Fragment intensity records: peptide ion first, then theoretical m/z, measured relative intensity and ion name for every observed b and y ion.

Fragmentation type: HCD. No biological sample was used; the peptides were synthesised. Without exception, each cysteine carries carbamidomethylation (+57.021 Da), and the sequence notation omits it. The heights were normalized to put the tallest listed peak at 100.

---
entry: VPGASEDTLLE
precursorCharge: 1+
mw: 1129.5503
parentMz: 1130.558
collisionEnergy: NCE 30
mass_to_charge: [197.128, 254.150, 261.145, 325.187, 412.219, 541.262, 656.289, 757.336, 870.420, 983.504, 1031.489]
rel_int: [15, 9, 9, 22, 16, 35, 84, 67, 100, 51, 50]
annotation: ["b2", "b3", "y2", "b4", "b5", "b6", "b7", "b8", "b9", "b10", "y10"]

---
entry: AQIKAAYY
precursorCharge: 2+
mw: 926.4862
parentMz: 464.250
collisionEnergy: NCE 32
mass_to_charge: [182.081, 200.103, 313.187, 345.145, 416.182, 441.282, 487.219, 512.319, 583.356, 615.314, 728.398, 746.420]
rel_int: [100, 79, 11, 23, 1, 4, 3, 16, 41, 26, 33, 13]
annotation: ["y1", "b2", "b3", "y2", "y3", "b4", "y4", "b5", "b6", "y5", "y6", "b7"]

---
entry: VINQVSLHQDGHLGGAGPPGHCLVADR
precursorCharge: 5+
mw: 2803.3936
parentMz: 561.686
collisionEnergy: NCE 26
mass_to_charge: [175.119, 213.160, 327.203, 342.171, 361.183, 435.716, 460.251, 512.753, 557.611, 561.280, 561.957, 573.336, 589.790, 625.309, 638.639, 653.820, 682.330, 684.326, 722.020, 733.366, 738.872, 751.031, 784.054, 826.740, 893.426, 957.455, 1024.499]
rel_int: [12, 35, 4, 12, 4, 12, 10, 4, 12, 100, 56, 15, 17, 8, 10, 15, 77, 40, 12, 27, 25, 88, 77, 10, 4, 4, 10]
annotation: ["y1", "b2", "b3", "y9(3+)", "y3", "y7(2+)", "y4", "y9(2+)", "y17(3+)", "y10(2+)", "b17(3+)", "y5", "y11(2+)", "y12(2+)", "y19(3+)", "y13(2+)", "y14(2+)", "y20(3+)", "y21(3+)", "y6", "y15(2+)", "y22(3+)", "y23(3+)", "y24(3+)", "y18(2+)", "y19(2+)", "y9"]

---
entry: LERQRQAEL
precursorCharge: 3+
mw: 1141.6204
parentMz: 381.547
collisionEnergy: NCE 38
mass_to_charge: [132.102, 243.134, 264.150, 342.201, 399.235, 406.230, 441.749, 450.754, 506.270, 515.275, 527.294, 683.395, 811.453]
rel_int: [57, 24, 2, 100, 11, 76, 20, 5, 22, 5, 6, 12, 3]
annotation: ["y1", "b2", "b4(2+)", "b5(2+)", "b3", "b6(2+)", "b7(2+)", "y7(2+)", "b8(2+)", "y8(2+)", "b4", "b5", "b6"]

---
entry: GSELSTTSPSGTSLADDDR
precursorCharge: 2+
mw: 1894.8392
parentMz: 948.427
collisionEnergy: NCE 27
mass_to_charge: [145.061, 175.119, 274.103, 290.146, 387.187, 405.173, 474.219, 520.200, 567.257, 575.267, 591.237, 610.773, 676.315, 704.321, 755.337, 763.347, 791.353, 811.879, 892.401, 949.422, 1036.454, 1133.507, 1220.539, 1321.587, 1422.634, 1491.681, 1509.666, 1622.750]
rel_int: [2, 3, 14, 7, 7, 5, 7, 5, 5, 3, 9, 2, 3, 3, 2, 4, 7, 2, 3, 7, 5, 100, 49, 27, 18, 2, 20, 1]
annotation: ["b2", "y1", "b3", "y2", "b4", "y3", "b5", "y4", "y11(2+)", "b6", "y5", "y12(2+)", "b7", "y6", "y15(2+)", "b8", "y7", "y16(2+)", "y8", "y9", "y10", "y11", "y12", "y13", "y14", "b16", "y15", "y16"]

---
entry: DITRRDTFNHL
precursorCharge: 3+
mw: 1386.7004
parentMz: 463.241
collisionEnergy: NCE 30
mass_to_charge: [132.102, 229.118, 269.161, 321.688, 379.201, 383.204, 429.725, 503.259, 529.778, 530.272, 560.281, 580.302, 628.810, 631.320]
rel_int: [9, 2, 6, 3, 16, 1, 2, 8, 1, 1, 100, 1, 34, 3]
annotation: ["y1", "b2", "y2", "b5(2+)", "b6(2+)", "y3", "b7(2+)", "b8(2+)", "y8(2+)", "y4", "b9(2+)", "y9(2+)", "b10(2+)", "y5"]

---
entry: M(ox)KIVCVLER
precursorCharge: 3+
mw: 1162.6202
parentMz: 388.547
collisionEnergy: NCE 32
mass_to_charge: [175.119, 209.126, 276.138, 304.162, 324.664, 374.198, 389.222, 417.246, 488.290, 516.314, 648.321, 676.345, 747.389, 775.413]
rel_int: [50, 3, 14, 40, 2, 1, 26, 100, 14, 40, 10, 13, 2, 3]
annotation: ["y1", "y3(2+)", "b2", "y2", "b5(2+)", "b6(2+)", "b3", "y3", "b4", "y4", "b5", "y5", "b6", "y6"]

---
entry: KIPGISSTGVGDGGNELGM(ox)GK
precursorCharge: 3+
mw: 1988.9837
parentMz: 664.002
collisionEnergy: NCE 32
mass_to_charge: [147.113, 204.134, 242.186, 298.692, 351.170, 382.684, 396.261, 408.191, 421.243, 439.705, 470.777, 509.345, 521.275, 525.730, 575.264, 596.377, 603.775, 650.318, 735.365, 764.361, 784.456, 821.382, 841.478, 874.910, 878.404, 940.546, 993.431, 997.568, 1050.452, 1112.595, 1149.521, 1206.542, 1226.638, 1394.622]
rel_int: [22, 39, 41, 2, 18, 2, 2, 100, 4, 2, 6, 14, 69, 10, 6, 6, 2, 33, 4, 22, 6, 22, 71, 24, 49, 24, 22, 10, 82, 4, 4, 8, 4, 2]
annotation: ["y1", "y2", "b2", "b6(2+)", "y3", "y7(2+)", "b4", "y4", "b9(2+)", "y9(2+)", "b10(2+)", "b5", "y5", "y11(2+)", "y12(2+)", "b6", "y13(2+)", "y6", "b16(2+)", "y7", "b8", "y8", "b9", "y19(2+)", "y9", "b10", "y10", "b11", "y11", "b12", "y12", "y13", "b14", "y15"]

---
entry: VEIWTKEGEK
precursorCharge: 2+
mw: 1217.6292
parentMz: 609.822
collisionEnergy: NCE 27
mass_to_charge: [147.113, 229.118, 333.177, 342.202, 439.224, 462.219, 495.766, 528.282, 560.288, 590.314, 691.362, 877.441, 886.467, 990.525, 1072.531, 1119.568]
rel_int: [24, 85, 9, 15, 14, 5, 72, 5, 23, 11, 45, 100, 5, 64, 7, 10]
annotation: ["y1", "b2", "y3", "b3", "y7(2+)", "y4", "y8(2+)", "b4", "y9(2+)", "y5", "y6", "y7", "b7", "y8", "b9", "y9"]

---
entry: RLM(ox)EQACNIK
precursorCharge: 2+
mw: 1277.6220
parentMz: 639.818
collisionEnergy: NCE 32
mass_to_charge: [147.113, 260.197, 337.668, 373.187, 374.240, 417.228, 453.202, 510.223, 534.270, 546.270, 566.766, 605.308, 674.329, 733.366, 745.366, 905.397, 1019.440, 1132.524]
rel_int: [75, 35, 20, 35, 20, 10, 5, 5, 15, 15, 20, 10, 40, 5, 60, 40, 100, 30]
annotation: ["y1", "y2", "b5(2+)", "b6(2+)", "y3", "b3", "b7(2+)", "b8(2+)", "y4", "b4", "b9(2+)", "y5", "b5", "y6", "b6", "b7", "b8", "b9"]

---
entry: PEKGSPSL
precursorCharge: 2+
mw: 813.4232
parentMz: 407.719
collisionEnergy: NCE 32
mass_to_charge: [132.102, 219.134, 227.103, 298.656, 316.187, 342.172, 355.198, 403.219, 412.219, 499.251, 588.335, 596.304, 683.336, 717.378]
rel_int: [100, 40, 56, 46, 63, 39, 38, 8, 17, 73, 40, 10, 49, 56]
annotation: ["y1", "y2", "b2", "b6(2+)", "y3", "b7(2+)", "b3", "y4", "b4", "b5", "y6", "b6", "b7", "y7"]

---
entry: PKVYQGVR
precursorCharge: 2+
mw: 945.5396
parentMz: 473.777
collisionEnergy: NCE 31
mass_to_charge: [175.119, 226.155, 325.223, 331.209, 425.251, 459.267, 488.287, 622.331, 721.399, 849.494]
rel_int: [17, 34, 19, 9, 31, 9, 1, 54, 100, 20]
annotation: ["y1", "b2", "b3", "y3", "y7(2+)", "y4", "b4", "y5", "y6", "y7"]

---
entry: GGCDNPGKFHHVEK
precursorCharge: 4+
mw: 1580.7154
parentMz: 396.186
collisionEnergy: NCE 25
mass_to_charge: [115.050, 147.113, 256.645, 275.081, 276.155, 325.174, 327.847, 360.198, 375.224, 390.108, 398.212, 398.709, 436.555, 462.756, 479.211, 489.898, 491.267, 504.151, 508.905, 512.283, 535.727, 539.793, 596.815, 649.342, 654.328, 796.410, 924.505]
rel_int: [32, 15, 19, 7, 7, 5, 2, 27, 9, 12, 8, 13, 37, 4, 3, 80, 17, 2, 12, 11, 1, 100, 13, 6, 14, 7, 1]
annotation: ["b2", "y1", "y4(2+)", "b3", "y2", "y5(2+)", "y8(3+)", "y9(3+)", "y3", "b4", "y10(3+)", "y6(2+)", "y11(3+)", "y7(2+)", "b13(3+)", "y12(3+)", "y8(2+)", "b5", "y13(3+)", "y4", "b10(2+)", "y9(2+)", "y10(2+)", "y5", "y11(2+)", "y6", "y7"]